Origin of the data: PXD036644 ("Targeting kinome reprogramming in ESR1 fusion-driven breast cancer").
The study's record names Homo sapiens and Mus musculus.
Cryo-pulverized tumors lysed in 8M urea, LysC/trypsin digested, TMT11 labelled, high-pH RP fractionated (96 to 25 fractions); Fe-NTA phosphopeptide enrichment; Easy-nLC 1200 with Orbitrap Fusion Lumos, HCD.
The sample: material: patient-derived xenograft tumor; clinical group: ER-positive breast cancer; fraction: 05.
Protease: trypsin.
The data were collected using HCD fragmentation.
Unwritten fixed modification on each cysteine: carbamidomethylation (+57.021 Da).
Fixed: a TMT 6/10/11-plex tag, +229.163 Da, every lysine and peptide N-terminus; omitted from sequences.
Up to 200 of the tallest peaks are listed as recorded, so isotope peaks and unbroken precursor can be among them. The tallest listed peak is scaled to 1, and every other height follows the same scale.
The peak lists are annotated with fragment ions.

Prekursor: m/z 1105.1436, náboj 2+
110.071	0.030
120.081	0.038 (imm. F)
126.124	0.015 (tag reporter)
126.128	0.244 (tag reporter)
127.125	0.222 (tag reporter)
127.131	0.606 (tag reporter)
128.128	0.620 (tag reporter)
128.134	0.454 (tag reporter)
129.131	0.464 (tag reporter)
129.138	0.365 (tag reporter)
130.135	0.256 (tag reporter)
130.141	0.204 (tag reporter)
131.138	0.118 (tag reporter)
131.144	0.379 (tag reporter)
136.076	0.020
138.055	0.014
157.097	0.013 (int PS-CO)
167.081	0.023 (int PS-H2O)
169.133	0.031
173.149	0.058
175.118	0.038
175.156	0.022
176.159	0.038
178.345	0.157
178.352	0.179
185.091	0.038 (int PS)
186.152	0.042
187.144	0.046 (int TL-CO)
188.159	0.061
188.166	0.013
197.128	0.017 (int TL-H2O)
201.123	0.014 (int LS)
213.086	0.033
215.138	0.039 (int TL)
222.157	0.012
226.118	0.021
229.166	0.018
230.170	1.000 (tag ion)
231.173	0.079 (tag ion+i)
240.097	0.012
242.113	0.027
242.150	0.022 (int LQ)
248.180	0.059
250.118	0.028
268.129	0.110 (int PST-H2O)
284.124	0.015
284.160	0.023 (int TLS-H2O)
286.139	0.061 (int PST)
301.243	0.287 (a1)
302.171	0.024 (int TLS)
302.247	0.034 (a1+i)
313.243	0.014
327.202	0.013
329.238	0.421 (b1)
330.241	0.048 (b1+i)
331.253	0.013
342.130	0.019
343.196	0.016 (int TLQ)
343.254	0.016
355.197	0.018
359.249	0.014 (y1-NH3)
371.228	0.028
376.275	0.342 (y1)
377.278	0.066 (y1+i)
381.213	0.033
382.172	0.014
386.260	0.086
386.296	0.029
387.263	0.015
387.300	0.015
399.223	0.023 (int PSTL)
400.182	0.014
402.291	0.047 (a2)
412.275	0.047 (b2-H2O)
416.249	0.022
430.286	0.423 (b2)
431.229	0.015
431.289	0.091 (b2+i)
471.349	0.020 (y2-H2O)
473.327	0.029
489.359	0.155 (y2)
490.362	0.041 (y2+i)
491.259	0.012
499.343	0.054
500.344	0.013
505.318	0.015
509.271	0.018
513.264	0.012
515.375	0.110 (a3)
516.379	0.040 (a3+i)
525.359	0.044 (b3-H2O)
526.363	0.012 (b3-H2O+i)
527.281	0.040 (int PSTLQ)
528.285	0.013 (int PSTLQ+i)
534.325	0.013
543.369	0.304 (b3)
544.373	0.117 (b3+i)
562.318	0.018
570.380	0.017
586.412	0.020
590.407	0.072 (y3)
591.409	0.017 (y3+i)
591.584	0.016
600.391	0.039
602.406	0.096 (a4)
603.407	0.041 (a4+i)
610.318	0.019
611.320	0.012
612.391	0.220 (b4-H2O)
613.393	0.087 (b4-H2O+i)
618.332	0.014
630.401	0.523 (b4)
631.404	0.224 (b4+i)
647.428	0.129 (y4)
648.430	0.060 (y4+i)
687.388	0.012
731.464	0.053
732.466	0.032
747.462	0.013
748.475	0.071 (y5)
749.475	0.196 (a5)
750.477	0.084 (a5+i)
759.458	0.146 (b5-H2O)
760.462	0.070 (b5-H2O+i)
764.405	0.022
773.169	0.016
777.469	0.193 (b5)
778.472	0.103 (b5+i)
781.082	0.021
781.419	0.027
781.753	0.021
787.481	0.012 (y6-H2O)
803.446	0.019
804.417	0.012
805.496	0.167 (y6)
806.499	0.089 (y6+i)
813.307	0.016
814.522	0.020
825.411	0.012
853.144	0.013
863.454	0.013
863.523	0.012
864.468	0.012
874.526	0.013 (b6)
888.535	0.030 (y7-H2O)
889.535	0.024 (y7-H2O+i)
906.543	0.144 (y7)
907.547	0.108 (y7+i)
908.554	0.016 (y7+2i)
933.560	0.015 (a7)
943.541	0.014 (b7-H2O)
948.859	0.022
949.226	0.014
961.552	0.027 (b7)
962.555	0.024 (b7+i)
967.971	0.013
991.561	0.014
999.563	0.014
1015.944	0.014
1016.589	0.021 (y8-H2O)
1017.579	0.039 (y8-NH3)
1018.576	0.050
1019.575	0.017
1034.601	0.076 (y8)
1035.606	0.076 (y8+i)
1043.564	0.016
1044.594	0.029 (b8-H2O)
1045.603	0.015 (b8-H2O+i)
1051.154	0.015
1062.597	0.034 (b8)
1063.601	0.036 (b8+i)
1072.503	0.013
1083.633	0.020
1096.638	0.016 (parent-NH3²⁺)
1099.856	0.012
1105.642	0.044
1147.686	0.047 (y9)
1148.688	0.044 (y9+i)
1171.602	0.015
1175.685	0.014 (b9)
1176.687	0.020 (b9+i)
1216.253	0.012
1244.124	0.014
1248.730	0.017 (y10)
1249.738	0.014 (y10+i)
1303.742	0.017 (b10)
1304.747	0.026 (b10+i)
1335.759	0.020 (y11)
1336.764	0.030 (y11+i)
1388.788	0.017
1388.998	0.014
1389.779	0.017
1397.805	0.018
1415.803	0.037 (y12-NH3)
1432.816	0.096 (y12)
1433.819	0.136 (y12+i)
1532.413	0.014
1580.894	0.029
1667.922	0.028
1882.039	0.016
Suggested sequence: VTLSFPSTLQTGTGTLK - 0.99
Mods: only the fixed ones
Chemical formula: C94[13C]8H171N21[15N]2O30
Bonds covered: 16 of 16
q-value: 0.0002
Precursor neutral mass: 2208.273 Da
Residues whose order the peaks leave open: none